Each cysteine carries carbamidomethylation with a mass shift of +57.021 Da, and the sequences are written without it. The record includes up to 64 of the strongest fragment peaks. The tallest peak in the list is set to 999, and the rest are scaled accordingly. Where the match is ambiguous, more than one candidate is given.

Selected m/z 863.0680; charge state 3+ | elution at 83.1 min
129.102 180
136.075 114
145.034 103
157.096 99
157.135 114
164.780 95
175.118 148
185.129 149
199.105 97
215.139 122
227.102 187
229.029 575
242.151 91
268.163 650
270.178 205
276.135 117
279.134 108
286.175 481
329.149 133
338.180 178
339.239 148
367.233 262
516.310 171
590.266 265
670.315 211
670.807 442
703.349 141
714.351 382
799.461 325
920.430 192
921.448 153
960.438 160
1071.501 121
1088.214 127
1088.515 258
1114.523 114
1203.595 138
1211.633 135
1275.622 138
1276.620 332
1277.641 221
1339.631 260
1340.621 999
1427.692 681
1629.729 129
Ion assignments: y1 (175.12), y2 (338.18), y4 (590.27), y5 (703.35), y7 (960.44), y8 (1088.52), y11 (1427.69), y11++ (714.35), b2 (157.10), b3 (270.18), y8-NH3 (1071.50), a2 (129.10), Imm-Y (136.08)
Proposed peptide: GVLCEAQEAAMPEIQEQIHDYR (confidence 90%)
PTMs: only the fixed ones; Molecular formula: C109H171N31O38S2; Error: -0.8 ppm; Bonds covered: 9 of 21; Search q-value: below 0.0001; Species: Homo sapiens; Neutral mass: 2586.182 Da; Order not shown by the fragments: G1-V2, C4-M11, P12-I14, E16-Q17, H19-D20

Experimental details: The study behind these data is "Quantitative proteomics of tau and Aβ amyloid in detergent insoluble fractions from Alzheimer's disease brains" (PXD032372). Sample species: Homo sapiens. Recorded for this sample: material: frontal cortex; clinical group: Alzheimer's disease. The digestion used trypsin. Recorded with HCD fragmentation (instrument: Orbitrap Eclipse).